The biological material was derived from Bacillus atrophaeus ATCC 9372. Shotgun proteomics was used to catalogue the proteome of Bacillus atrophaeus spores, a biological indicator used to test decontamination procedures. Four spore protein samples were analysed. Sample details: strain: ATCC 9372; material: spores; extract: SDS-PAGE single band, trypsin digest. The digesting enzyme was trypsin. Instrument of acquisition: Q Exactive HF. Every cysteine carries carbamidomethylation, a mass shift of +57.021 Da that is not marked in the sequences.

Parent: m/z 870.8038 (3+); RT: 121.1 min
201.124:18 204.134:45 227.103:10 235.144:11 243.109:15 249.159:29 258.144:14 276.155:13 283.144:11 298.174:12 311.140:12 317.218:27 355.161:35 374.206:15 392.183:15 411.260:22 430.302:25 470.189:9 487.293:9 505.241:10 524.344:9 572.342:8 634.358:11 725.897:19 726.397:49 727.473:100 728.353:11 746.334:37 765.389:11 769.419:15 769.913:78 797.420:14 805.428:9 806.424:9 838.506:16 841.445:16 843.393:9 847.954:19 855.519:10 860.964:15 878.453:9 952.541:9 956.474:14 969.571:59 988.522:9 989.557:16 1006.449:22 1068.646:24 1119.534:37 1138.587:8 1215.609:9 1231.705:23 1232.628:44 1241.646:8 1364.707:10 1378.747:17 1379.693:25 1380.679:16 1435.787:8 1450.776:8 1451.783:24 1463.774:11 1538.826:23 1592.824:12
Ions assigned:
201.124: SI internal
204.134: y2
227.103: PE internal
243.109: NQ internal
249.159: a2
283.144: FY-CO internal
298.174: PSI internal
311.140: FY internal
317.218: y3
355.161: PEQ internal
374.206: PYL internal
392.183: b3
411.260: PSII internal
430.302: y4
470.189: DPEQ internal
487.293: PYLL internal
505.241: YVNQ internal
524.344: PSIII internal
634.358: PYLLF internal
727.473: y7
746.334: b6
797.420: PYLLFY internal
838.506: y8-NH3
843.393: b7
855.519: y8
952.541: y9-NH3
969.571: y9
1006.449: b8
1068.646: y10
1119.534: b9
1215.609: b10-NH3
1231.705: y11
1232.628: b10
1379.693: b11
Candidate: YLDPEQPYLLFYVNQPSIIIGK
Match confidence: very strong
Modified residues: none | Chemical formula: C126H188N26O34 | Calculated monoisotopic mass: 2609.3781 Da | Matched intensity: 61% | Bonds covered: 14 of 21 | Observed mass: 2609.390 Da